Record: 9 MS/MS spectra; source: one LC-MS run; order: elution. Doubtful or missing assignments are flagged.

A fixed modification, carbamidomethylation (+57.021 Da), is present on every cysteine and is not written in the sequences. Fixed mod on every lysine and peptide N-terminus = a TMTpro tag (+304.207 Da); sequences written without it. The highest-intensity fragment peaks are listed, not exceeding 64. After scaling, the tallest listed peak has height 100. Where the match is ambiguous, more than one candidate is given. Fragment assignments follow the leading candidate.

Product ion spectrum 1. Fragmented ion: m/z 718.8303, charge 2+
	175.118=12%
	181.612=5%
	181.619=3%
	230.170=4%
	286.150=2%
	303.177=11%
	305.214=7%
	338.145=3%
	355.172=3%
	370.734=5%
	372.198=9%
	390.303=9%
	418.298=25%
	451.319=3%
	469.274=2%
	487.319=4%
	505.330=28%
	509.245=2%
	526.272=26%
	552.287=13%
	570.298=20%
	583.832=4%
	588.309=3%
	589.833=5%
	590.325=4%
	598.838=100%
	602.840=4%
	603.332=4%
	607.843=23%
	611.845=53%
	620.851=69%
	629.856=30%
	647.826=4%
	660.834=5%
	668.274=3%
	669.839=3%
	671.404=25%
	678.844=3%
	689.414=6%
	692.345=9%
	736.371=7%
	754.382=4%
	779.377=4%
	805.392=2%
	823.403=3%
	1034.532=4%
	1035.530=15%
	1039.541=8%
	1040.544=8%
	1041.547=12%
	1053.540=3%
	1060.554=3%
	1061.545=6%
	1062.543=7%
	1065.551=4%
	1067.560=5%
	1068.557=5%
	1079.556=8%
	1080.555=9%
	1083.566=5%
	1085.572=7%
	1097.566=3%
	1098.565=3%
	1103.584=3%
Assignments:
y1+ 175.118
y2+ 303.177
y5+ 668.274
b1+ 418.298
b2+ 505.330
y2-NH3+ 286.150
y3-H3PO4+ 372.198
y5-H3PO4+ 570.298
b2-H2O+ 487.319
b4-H3PO4+ 671.404
a1+ 390.303
precursor-H3PO4++ 669.839
intact tag 305.214
Suggested sequence: LSPS(ph)PTS(ph)QR
Chance of being right: 80%
Other possibilities: LS(ph)PSPTS(ph)QR, probability 15%
The doubt is over which residue is modified.

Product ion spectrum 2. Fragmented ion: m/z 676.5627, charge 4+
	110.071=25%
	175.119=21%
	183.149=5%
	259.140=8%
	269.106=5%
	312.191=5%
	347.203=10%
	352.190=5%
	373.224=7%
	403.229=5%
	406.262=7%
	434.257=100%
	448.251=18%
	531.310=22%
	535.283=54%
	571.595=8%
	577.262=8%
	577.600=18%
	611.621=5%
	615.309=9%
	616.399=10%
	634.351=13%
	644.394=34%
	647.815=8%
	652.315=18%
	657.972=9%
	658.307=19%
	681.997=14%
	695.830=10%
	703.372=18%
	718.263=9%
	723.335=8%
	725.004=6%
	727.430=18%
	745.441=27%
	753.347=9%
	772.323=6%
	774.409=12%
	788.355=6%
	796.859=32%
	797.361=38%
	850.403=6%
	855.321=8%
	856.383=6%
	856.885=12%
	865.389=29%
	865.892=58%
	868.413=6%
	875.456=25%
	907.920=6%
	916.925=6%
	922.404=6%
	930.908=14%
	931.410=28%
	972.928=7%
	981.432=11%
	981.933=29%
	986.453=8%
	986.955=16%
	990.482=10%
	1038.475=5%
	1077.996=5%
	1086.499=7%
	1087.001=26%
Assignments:
y1+ 175.119
y3+ 347.203
y4+ 448.251
y5+ 535.283
y6+ 634.351
b1+ 434.257
b2+ 531.310
b3+ 644.394
b4+ 745.441
b12+++ 577.600
y2-NH3+ 259.140
y7-H3PO4+ 703.372
y7-H3PO4++ 352.190
y8-H3PO4+ 774.409
y9-H3PO4+ 875.456
y10-H3PO4+ 990.482
y13-H3PO4++ 695.830
y14-H3PO4++ 753.347
y15-H3PO4++ 796.859
y16-H3PO4++ 865.389
y17-H3PO4++ 930.908
y18-H3PO4++ 981.432
y20-H3PO4++ 1086.499
b4-H2O+ 727.430
b15-H3PO4++ 986.453
a1+ 406.262
a3+ 616.399
internal MH 269.106
internal PLT 312.191
imm. H 110.071
y15-H3PO4++ isotope 797.361
y16-H3PO4++ isotope 865.892
y17-H3PO4++ isotope 931.410
b15-H3PO4++ isotope 986.955
Suggested sequence: EPLTMHSDREDDTAS(ph)VSTATR
Chance of being right: 99%
Other possibilities: none close

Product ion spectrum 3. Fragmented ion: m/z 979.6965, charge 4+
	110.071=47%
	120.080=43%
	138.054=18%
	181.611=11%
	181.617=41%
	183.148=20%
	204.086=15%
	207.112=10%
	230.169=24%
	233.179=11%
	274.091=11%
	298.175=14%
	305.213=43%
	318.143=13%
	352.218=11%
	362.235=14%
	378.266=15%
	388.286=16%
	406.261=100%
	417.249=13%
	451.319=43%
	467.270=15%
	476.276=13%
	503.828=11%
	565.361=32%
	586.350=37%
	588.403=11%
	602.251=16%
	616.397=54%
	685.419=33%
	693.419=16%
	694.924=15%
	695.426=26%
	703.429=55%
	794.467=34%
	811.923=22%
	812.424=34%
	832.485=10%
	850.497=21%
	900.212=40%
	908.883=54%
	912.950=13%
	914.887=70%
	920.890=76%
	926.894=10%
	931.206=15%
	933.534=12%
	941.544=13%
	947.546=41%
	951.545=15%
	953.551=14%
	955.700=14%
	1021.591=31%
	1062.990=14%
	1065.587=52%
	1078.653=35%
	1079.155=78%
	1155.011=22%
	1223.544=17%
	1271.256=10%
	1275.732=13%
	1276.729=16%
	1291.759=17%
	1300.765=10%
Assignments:
y1+ 451.319
y2+ 565.361
y3+ 693.419
y4+ 794.467
y7+ 1021.591
y12++ 811.923
y14++ 912.950
b1+ 406.261
b3+ 616.397
b4+ 703.429
b5+ 850.497
b6+ 951.545
b7+ 1065.587
b9+ 1275.732
y6-NH3+ 947.546
b4-H2O+ 685.419
b5-H2O+ 832.485
b6-H2O+ 933.534
a1+ 378.266
a3+ 588.403
internal PLS 298.175
imm. H 110.071
imm. F 120.080
intact tag 305.213
y12++ isotope 812.424
b9+ isotope 1276.729
Suggested sequence: TPLSFTNPLHS(ph)DDS(ph)DSDERNSDGAVTQNK
Chance of being right: 85%
Other possibilities: TPLSFTNPLHS(ph)DDSDS(ph)DERNSDGAVTQNK, probability 5%; TPLSFTNPLHSDDS(ph)DS(ph)DERNSDGAVTQNK, probability 5%
The doubt is over which residue is modified.

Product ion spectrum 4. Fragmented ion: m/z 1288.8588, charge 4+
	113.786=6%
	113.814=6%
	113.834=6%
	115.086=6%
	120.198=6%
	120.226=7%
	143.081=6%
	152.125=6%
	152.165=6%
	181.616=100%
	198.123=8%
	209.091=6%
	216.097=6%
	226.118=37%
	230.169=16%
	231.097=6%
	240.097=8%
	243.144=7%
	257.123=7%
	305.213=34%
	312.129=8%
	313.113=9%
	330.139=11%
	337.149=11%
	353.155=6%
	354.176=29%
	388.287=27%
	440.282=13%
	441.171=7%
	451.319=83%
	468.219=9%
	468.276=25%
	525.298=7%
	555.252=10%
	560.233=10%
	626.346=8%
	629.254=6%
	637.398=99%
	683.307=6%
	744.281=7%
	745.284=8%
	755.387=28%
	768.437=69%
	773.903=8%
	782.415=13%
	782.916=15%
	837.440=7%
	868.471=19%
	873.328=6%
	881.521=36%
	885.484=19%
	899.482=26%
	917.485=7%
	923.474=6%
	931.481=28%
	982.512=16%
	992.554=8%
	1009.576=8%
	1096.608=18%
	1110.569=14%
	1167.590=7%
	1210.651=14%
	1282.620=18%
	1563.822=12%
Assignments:
y1+ 451.319
y2+ 637.398
y3+ 768.437
y4+ 881.521
y5+ 1009.576
y6+ 1096.608
y7+ 1210.651
y10+ 1563.822
y10++ 782.415
b1+ 468.276
b2+ 525.298
b3+ 626.346
b4+ 755.387
b5+ 868.471
b6+ 982.512
b7+ 1110.569
b8+ 1167.590
b9+ 1282.620
b11++ 931.481
y5-NH3+ 992.554
y10-NH3++ 773.903
y11-H2O++ 837.440
a1+ 440.282
internal QP-CO 198.123
internal SQ 216.097
internal QP 226.118
internal TE 231.097
internal QQ 257.123
internal QNS-H2O 312.129
internal QNS 330.139
internal QPQ 354.176
internal PQQN 468.219
internal PQQNS 555.252
internal PPSYD 560.233
internal PQQNSQ 683.307
intact tag 305.213
y10++ isotope 782.916
Suggested sequence: YGTELNQGDM(ox)KPPSYDS(ph)DEGNETEVQPQQNSQLMWK
Chance of being right: 35%
Other possibilities: YGTELNQGDM(ox)KPPS(ph)YDSDEGNETEVQPQQNSQLMWK, probability 35%; YGTELNQGDM(ox)KPPSYDSDEGNET(ph)EVQPQQNSQLMWK, probability 20%; YGTELNQGDM(ox)KPPSY(ph)DSDEGNETEVQPQQNSQLMWK, probability 10%
The doubt is over which residue is modified.

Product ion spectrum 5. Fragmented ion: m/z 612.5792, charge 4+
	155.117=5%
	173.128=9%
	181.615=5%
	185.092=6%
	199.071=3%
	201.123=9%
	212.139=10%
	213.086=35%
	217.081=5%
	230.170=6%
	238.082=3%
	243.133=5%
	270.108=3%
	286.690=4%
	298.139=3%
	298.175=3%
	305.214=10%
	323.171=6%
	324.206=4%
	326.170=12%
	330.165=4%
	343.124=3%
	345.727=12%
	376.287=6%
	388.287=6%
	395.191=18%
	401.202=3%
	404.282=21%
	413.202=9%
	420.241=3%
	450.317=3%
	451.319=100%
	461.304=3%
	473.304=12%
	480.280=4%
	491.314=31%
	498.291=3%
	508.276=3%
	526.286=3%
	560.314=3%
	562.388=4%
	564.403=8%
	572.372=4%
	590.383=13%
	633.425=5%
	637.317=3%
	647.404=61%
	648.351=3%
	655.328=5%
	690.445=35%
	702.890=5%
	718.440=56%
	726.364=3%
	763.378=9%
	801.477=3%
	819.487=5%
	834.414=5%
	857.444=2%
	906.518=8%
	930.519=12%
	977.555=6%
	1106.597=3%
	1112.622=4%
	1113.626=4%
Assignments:
y1+ 451.319
y2+ 564.403
b1+ 404.282
b2+ 491.314
b3+ 590.383
b4+ 647.404
b5+ 718.440
b7+ 930.519
y3-H3PO4+ 633.425
y4-H3PO4+ 690.445
y4-H3PO4++ 345.727
y5-H3PO4+ 819.487
y6-H3PO4+ 906.518
y7-H3PO4+ 977.555
y8-H3PO4+ 1106.597
b2-H2O+ 473.304
b3-H2O+ 572.372
b9-H2O+ 1112.622
a1+ 376.287
a3+ 562.388
internal LS-CO 173.128
internal PD-CO 185.092
internal SE-H2O 199.071
internal LS 201.123
internal PD 213.086
internal SE 217.081
internal LE 243.133
internal PDL 326.170
internal SLE 330.165
internal SLEA 401.202
internal PDLS 413.202
internal PDLSL 526.286
internal PDLSLE 655.328
intact tag 305.214
b9-H2O+ isotope 1113.626
Suggested sequence: VSVGAPDLSLEASEGS(ph)IK
Chance of being right: 99%
Other possibilities: none close

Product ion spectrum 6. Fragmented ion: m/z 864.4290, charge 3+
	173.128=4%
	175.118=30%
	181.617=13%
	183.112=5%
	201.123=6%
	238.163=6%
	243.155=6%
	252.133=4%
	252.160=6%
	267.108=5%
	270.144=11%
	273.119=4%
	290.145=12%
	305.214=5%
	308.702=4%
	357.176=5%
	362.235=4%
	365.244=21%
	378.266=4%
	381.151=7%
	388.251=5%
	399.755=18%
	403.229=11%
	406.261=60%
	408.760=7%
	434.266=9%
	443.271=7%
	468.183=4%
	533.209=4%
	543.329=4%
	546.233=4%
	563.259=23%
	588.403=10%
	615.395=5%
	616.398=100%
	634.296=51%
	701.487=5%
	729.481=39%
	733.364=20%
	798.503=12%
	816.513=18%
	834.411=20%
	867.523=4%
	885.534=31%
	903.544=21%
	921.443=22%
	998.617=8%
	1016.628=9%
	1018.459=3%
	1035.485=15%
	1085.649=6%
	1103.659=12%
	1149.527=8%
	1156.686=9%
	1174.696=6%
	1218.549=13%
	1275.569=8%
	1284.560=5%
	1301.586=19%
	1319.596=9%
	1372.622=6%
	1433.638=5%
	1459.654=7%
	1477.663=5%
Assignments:
y1+ 175.118
y2+ 290.145
y3+ 403.229
y4+ 563.259
y5+ 634.296
y6+ 733.364
y7+ 834.411
y8+ 921.443
y9+ 1035.485
y10+ 1149.527
b1+ 406.261
b3+ 616.398
b4+ 729.481
b5+ 816.513
b6+ 903.544
b7+ 1016.628
b8+ 1103.659
b9+ 1174.696
y2-NH3+ 273.119
y4-NH3+ 546.233
y9-NH3+ 1018.459
y11-H3PO4+ 1218.549
y12-H3PO4+ 1319.596
y14-H3PO4+ 1477.663
b5-H2O+ 798.503
b6-H2O+ 885.534
b7-H2O+ 998.617
b8-H2O+ 1085.649
b9-H2O+ 1156.686
a1+ 378.266
a3+ 588.403
a4+ 701.487
internal LS-CO 173.128
internal LS-H2O 183.112
internal LS 201.123
intact tag 305.214
Suggested sequence: TPLLSSLSATS(ph)NNSTVACIDR
Chance of being right: 95%
Other possibilities: none close

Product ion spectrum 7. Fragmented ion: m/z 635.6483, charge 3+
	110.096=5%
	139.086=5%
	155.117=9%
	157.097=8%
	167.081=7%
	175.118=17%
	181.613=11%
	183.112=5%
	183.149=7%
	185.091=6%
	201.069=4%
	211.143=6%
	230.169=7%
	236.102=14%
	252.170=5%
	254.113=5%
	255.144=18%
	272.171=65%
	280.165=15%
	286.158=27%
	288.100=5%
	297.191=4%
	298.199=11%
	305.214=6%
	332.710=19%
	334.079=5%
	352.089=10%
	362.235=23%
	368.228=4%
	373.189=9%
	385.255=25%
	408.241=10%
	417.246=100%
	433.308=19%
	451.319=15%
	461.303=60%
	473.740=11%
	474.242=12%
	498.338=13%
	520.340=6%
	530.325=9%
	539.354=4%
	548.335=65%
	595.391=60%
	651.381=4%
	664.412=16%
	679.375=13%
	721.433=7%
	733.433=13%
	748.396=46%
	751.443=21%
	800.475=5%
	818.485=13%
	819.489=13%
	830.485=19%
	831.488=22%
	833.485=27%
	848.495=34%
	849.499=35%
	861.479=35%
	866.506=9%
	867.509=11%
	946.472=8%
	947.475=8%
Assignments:
y1+ 175.118
y2+ 272.171
y3+ 385.255
y4+ 498.338
y5+ 595.391
y5++ 298.199
y8+ 946.472
y8++ 473.740
b1+ 362.235
b2+ 461.303
b3+ 548.335
b4+ 679.375
y2-NH3+ 255.144
y3-NH3+ 368.228
y6-H3PO4+ 664.412
y6-H3PO4++ 332.710
y6-NH3++ 373.189
y7-H3PO4+ 751.443
y8-H3PO4+ 848.495
b3-H2O+ 530.325
b5-H3PO4+ 748.396
b6-H3PO4+ 861.479
a2+ 433.308
a3+ 520.340
a4+ 651.381
internal PS-CO 157.097
internal PS-H2O 167.081
internal LP-CO 183.149
internal PS 185.091
internal LP 211.143
internal PSS(ph)-H2O 334.079
internal PSS(ph) 352.089
intact tag 305.214
y8++ isotope 474.242
y8-H3PO4+ isotope 849.499
y8+ isotope 947.475
Suggested sequence: GVSMS(ph)LPSS(ph)PLLPR
Chance of being right: 98%
Other possibilities: none close

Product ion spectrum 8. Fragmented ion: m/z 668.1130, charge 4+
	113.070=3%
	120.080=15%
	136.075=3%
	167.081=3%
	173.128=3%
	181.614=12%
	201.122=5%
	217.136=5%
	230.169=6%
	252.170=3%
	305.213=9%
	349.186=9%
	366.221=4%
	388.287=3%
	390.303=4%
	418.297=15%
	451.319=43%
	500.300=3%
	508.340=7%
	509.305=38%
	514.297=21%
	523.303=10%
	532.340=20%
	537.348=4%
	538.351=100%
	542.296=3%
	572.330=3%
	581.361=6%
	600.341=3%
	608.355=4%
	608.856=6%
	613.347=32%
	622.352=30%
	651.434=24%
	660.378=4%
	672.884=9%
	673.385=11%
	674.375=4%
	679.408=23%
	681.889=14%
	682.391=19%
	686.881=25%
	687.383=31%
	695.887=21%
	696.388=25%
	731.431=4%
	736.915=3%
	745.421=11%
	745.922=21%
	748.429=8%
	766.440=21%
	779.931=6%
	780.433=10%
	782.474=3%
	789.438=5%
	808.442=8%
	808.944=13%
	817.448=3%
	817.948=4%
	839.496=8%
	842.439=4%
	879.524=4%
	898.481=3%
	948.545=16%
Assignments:
y1+ 451.319
y2+ 538.351
y3+ 651.434
y4+ 782.474
y5+ 839.496
b1+ 418.297
b2+ 532.340
b3+ 679.408
b4+ 766.440
b5+ 879.524
b4-H2O+ 748.429
b6-H3PO4+ 948.545
a1+ 390.303
internal PPTFV 542.296
imm. F 120.080
intact tag 305.213
Suggested sequence: LNFSIS(ph)PPTFVSGVGMLSK
Chance of being right: 99%
Other possibilities: none close

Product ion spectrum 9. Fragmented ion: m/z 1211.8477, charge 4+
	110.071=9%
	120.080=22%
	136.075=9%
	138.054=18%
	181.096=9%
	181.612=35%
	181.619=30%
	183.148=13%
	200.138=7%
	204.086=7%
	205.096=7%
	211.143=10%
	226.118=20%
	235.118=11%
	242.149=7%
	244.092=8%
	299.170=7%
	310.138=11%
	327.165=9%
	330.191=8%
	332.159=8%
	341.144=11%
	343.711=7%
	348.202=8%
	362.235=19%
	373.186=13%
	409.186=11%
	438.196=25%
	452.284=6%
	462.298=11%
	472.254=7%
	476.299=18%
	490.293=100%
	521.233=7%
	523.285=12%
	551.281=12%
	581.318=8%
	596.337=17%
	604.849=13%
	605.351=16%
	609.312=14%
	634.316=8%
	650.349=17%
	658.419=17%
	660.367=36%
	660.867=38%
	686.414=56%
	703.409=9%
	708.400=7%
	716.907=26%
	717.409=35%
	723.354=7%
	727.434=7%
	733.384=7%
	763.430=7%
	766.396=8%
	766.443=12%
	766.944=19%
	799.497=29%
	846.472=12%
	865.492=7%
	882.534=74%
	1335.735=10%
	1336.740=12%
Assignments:
y7+ 727.434
y12+ 1335.735
b1+ 362.235
b2+ 490.293
b4+ 686.414
b5+ 799.497
b6-H3PO4+ 882.534
a2+ 462.298
a4+ 658.419
internal IAN 299.170
internal PPD 310.138
internal PDQ 341.144
internal HPI 348.202
internal PQF 373.186
internal PPDQ 438.196
internal PILQ 452.284
internal PQFV 472.254
internal PPDQL 551.281
internal PQFVH 609.312
internal PPDQLV 650.349
imm. H 110.071
imm. F 120.080
imm. Y 136.075
y12+ isotope 1336.740
Suggested sequence: GQPVLT(ph)PPDQLVIANIDQSDFEGFS(ph)YVNPQFVHPILQSAV
Chance of being right: 25%
Other possibilities: GQPVLT(ph)PPDQLVIANIDQS(ph)DFEGFSYVNPQFVHPILQSAV, probability 20%; GQPVLT(ph)PPDQLVIANIDQSDFEGFSY(ph)VNPQFVHPILQSAV, probability 5%; GQPVLT(ph)PPDQLVIANIDQSDFEGFSYVNPQFVHPILQS(ph)AV, probability 5%
The doubt is over which residue is modified.

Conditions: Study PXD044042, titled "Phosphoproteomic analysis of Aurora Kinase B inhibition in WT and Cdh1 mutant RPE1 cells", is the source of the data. The sample was taken from Homo sapiens. Sample conditions: strain: RPE1; material: cells; tmt mix: wild type and Cdh1 mutant, barasertib and untreated. The proteins had been digested by trypsin. MS instrument: Orbitrap Eclipse | fragmentation: HCD.